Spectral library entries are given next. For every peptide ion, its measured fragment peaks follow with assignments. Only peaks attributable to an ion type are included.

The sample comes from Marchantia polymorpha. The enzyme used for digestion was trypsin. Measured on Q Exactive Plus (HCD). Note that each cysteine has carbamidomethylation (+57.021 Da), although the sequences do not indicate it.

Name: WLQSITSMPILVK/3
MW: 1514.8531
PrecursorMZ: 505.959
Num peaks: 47
101.07 8 imm. Q
104.05 59 imm. M
129.10 11 y1-H2O
130.09 8 y1-NH3
147.11 20 y1
159.09 30 imm. W
161.09 4 TS-CO internal
171.08 5 TS-H2O internal
173.13 5 SI-CO internal
183.15 21 PI-CO internal
189.09 6 TS internal
191.08 8 SM-CO internal
198.09 6 QS-H2O internal
201.12 5 SI internal
211.14 33 PI internal
216.10 8 QS internal
219.08 3 SM internal
227.17 3 IL internal
228.17 4 y2-H2O
242.15 6 LQ internal
246.18 14 y2
272.17 25 a2
285.20 33 y5++
300.17 19 b2
302.17 4 SIT internal
311.17 14 LQS-H2O internal
316.13 3 SMP internal
324.23 46 PIL internal
329.18 3 LQS internal
350.72 3 y6++
359.26 25 y3
411.20 6 b3-NH3
423.29 19 PILV internal
428.23 14 b3
429.22 3 SMPI internal
430.23 3 QSIT internal
455.27 3 MPIL internal
472.35 11 y4
497.25 17 b4-H2O
498.23 9 b4-NH3
515.26 19 b4
569.40 100 y5
610.33 7 b5-H2O
700.44 17 y6
787.47 38 y7
798.40 4 b7-H2O
888.52 20 y8
Conf.: 0.99

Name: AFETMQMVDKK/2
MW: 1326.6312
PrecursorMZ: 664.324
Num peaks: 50
101.11 2 imm. K
102.05 6 imm. E
104.05 3 imm. M
120.08 49 imm. F
129.10 21 y1-H2O
130.09 7 y1-NH3
147.11 16 y1
191.12 100 a2
203.10 2 ET-CO internal
213.09 6 ET-H2O internal
219.11 64 b2
231.10 4 ET internal
244.13 6 DK internal
249.12 4 FE-CO internal
257.20 4 y2-H2O
258.18 2 y2-NH3
260.10 5 MQ internal
275.21 32 y2
277.12 7 FE internal
343.20 2 VDK internal
348.16 8 b3
361.15 3 TMQ internal
372.22 3 y3-H2O
390.23 16 y3
391.14 2 MQM internal
431.19 4 b4-H2O
440.22 3 y7++
449.20 8 b4
481.74 2 y8-H2O++
489.30 9 y4
490.75 8 y8++
492.19 2 TMQM internal
546.27 12 y9-H2O++
546.76 5 y9-NH3++
552.25 2 a5
555.27 19 y9++
562.23 2 b5-H2O
580.24 3 b5
619.79 5 y10-H2O++
620.35 13 y5
628.80 15 y10++
655.31 9 precursor-H2O++
655.80 4 precursor-NH3++
731.38 9 y6-NH3
748.40 14 y6
821.32 2 b7-H2O
879.44 23 y7
980.49 44 y8
1091.52 10 y9-H2O
1109.53 44 y9
Conf.: 0.99

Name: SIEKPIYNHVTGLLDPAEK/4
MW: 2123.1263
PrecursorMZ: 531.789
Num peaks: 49
102.05 3 imm. E
110.07 16 imm. H
129.10 36 y1-H2O
130.09 6 y1-NH3
136.08 4 imm. Y
141.10 4 PA-CO internal
147.11 11 y1
169.10 10 PA internal
173.13 52 a2
183.11 2 b2-H2O
185.09 2 DP-CO internal
201.09 1 AE internal
201.12 21 b2
213.09 2 DP internal
222.63 36 y4++
229.12 12 LD internal
258.14 21 y2-H2O
276.15 14 y2
280.14 5 y5++
284.12 4 DPA internal
298.14 15 PAE internal
330.17 7 b3
336.68 2 y6++
347.19 16 y3
413.17 3 DPAE internal
426.23 3 y4-H2O
444.24 100 y4
541.78 31 b9++
559.27 24 y5
591.32 13 b10++
625.31 3 PIYNH internal
632.84 2 b11-H2O++
641.84 6 b11++
661.35 19 b12-H2O++
670.35 48 b12++
672.36 10 y6
717.89 2 b13-H2O++
718.38 2 b13-NH3++
724.38 4 PIYNHV internal
726.89 17 b13++
825.43 4 y8-NH3
833.94 6 y15++
840.94 2 b15++
842.46 3 y8
928.47 2 b8-NH3
943.51 4 y9
945.51 7 b8
1082.56 2 b9
1083.56 2 b9 M+1
Conf.: 0.99